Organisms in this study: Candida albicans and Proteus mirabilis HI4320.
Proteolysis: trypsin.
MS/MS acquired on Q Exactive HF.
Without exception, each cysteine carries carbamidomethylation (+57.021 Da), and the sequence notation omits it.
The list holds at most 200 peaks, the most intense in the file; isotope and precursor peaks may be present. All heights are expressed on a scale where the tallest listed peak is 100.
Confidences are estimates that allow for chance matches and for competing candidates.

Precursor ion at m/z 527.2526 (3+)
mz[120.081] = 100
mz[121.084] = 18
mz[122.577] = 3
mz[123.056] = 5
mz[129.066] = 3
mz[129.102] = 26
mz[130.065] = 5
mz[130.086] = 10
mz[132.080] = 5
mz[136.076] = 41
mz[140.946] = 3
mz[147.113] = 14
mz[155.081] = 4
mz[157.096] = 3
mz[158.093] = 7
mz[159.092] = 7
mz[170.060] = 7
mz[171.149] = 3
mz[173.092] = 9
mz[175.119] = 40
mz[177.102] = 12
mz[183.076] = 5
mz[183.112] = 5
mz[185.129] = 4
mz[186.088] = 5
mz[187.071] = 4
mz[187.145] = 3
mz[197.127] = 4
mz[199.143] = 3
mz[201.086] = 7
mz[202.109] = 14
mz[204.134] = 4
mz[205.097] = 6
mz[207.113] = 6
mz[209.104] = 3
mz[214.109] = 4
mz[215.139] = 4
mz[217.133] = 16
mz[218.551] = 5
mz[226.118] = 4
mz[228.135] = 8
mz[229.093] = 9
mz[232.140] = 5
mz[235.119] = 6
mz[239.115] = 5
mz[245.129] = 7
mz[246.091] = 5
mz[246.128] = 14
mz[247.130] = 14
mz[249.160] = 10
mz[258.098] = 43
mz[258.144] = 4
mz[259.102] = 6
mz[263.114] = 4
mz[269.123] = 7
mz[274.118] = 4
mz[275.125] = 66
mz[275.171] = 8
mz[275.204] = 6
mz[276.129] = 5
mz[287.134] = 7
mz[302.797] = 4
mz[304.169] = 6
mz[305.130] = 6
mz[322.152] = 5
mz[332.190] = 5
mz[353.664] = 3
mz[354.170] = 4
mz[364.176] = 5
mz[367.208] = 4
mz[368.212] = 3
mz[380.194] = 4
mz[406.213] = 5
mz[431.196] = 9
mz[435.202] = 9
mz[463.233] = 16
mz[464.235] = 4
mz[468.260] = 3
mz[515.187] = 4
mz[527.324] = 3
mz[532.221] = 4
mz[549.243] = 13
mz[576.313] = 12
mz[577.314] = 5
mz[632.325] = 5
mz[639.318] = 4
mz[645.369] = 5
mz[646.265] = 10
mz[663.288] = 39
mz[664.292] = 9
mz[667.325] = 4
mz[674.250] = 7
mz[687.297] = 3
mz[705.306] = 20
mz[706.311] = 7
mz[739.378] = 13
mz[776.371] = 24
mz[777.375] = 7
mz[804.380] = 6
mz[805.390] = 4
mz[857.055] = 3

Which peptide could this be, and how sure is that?
HHPFEGVLNNMER
ID confidence: 0.99

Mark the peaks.
175.119 -> y1, 435.202 -> y3, 549.243 -> y4, 663.288 -> y5, 776.371 -> y6, 275.125 -> b2, 705.306 -> b6, 804.380 -> b7, 158.093 -> y1-17, 287.134 -> y2-17, 532.221 -> y4-17, 646.265 -> y5-17, 354.170 -> b3-18, 687.297 -> b6-18, 247.130 -> a2, 129.102 -> int. GV-28, 157.096 -> int. GV, 187.071 -> int. EG, 217.133 -> int. PF-28, 228.135 -> int. LN, 229.093 -> int. NN, 235.119 -> int. HP, 245.129 -> int. PF, 246.091 -> int. NM, 120.081 -> imm F, 121.084 -> imm F iso1, 276.129 -> b2 iso1, 664.292 -> y5 iso1, 706.311 -> b6 iso1, 777.375 -> y6 iso1, 805.390 -> b7 iso1